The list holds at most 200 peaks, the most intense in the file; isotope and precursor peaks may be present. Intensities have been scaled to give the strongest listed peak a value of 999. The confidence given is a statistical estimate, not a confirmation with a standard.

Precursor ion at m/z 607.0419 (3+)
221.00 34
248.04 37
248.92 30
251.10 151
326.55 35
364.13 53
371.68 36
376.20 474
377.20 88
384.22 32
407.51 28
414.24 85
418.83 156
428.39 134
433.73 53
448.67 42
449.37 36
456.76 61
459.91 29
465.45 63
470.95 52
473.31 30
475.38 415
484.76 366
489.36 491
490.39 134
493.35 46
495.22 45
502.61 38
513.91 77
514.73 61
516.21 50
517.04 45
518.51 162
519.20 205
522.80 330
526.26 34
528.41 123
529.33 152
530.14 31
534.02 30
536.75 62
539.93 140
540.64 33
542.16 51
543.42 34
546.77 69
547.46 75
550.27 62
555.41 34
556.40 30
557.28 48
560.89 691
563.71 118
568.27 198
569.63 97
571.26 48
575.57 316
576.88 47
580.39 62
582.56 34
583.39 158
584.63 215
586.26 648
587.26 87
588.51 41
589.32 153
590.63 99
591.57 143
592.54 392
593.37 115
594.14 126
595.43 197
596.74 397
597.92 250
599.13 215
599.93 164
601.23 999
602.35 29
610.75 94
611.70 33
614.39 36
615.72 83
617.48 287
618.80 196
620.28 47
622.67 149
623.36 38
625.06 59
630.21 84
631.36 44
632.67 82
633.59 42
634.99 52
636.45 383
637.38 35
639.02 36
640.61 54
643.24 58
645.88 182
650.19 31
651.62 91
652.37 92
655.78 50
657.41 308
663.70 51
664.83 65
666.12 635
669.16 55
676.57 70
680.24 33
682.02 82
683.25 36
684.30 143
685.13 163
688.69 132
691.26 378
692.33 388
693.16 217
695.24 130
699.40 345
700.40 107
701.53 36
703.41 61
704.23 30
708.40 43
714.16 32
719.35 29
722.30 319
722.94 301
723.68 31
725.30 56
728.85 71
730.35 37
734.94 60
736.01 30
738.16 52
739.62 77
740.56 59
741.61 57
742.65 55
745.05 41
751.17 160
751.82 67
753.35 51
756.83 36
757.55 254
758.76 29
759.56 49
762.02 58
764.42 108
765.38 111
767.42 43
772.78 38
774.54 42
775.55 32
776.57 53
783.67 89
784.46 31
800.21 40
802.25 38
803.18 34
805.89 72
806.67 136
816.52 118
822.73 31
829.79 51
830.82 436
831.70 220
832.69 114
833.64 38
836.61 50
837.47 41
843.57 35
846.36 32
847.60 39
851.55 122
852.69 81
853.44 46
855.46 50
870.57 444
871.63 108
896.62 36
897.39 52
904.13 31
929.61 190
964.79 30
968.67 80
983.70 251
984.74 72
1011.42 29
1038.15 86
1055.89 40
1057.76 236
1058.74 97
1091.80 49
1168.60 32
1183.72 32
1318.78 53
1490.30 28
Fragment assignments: 601.23 prec-18^3; 586.26 a3; 666.12 b9^2; 489.36 y2; 376.20 y1; 592.54 b8^2; 636.45 y3; 484.76 b6^2; 722.30 b10^2; 583.39 b8-18^2; 251.10 b2^2; 428.39 b5^2; 490.39 y2 M+1; 528.41 b7^2; 851.55 y5; 764.42 y4; 377.20 y1 M+1; 852.69 y5 M+1; 968.67 b6; 1318.78 y9; 855.46 b5; 614.39 b3; 637.38 y3 M+1; 1183.72 b8
Likeliest peptide: [TMT6plex]-RDLQLLSQFLK[TMT6plex] - 0.90
PTMs: a TMT 6/10/11-plex tag on the N-terminus and a TMT 6/10/11-plex tag on K11
Precursor mass error: -5.2 ppm
Protein match: Adhesion G-protein coupled receptor G1 (ADGRG1, Q9Y653)
Position in protein: 181-191
Taxon: Homo sapiens
Observed mass: 1818.104 Da
Stretches of unproven order: R1-D2, Q4-L5

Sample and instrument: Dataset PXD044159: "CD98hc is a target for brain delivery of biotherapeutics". Organism of origin: Homo sapiens. Protein digestion was performed with trypsin. Acquisition details: instrument Orbitrap Fusion, fragmentation CID. Expect fragment mass errors of up to 0.5 m/z.